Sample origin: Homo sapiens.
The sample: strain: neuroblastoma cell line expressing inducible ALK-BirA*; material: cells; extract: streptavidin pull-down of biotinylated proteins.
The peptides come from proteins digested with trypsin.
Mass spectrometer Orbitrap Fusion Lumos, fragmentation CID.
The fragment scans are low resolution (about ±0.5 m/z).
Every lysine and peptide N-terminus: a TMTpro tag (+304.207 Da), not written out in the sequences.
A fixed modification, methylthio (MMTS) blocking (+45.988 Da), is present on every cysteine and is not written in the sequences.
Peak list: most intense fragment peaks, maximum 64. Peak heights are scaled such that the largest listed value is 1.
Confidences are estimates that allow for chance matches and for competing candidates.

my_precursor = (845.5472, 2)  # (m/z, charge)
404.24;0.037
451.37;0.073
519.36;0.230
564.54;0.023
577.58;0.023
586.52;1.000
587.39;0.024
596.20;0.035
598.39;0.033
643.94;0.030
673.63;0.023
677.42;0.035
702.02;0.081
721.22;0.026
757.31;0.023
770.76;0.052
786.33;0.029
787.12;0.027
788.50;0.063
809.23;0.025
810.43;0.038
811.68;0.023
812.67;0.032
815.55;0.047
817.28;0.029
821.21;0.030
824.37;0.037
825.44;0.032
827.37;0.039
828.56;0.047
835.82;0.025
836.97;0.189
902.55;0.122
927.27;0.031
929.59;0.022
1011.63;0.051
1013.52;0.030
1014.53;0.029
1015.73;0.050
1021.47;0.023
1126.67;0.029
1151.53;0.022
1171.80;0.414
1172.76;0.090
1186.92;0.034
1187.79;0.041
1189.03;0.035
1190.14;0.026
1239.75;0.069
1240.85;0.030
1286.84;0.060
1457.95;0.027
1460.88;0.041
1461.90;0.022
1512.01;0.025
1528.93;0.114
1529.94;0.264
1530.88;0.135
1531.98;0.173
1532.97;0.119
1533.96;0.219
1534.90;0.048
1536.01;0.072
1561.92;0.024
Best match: VDIRPQLLK
Estimated confidence: 98%
Monoisotopic mass: 1689.0798 Da
Mass error: +0.0 ppm
Explained intensity: 46%
Cleavages seen: 6 of 8
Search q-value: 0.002
Source protein: Heterochromatin protein 1-binding protein 3 (HP1BP3, Q5SSJ5)
Fragment matches:
404.24  b1
451.37  y1
519.36  b2
564.54  y2
586.52  y7++
643.94  y8++
677.42  y3
902.55  y5
1013.52  b6
1126.67  b7
1171.80  y7
1172.76  y7 M+1
1239.75  b8
1240.85  b8 M+1
1286.84  y8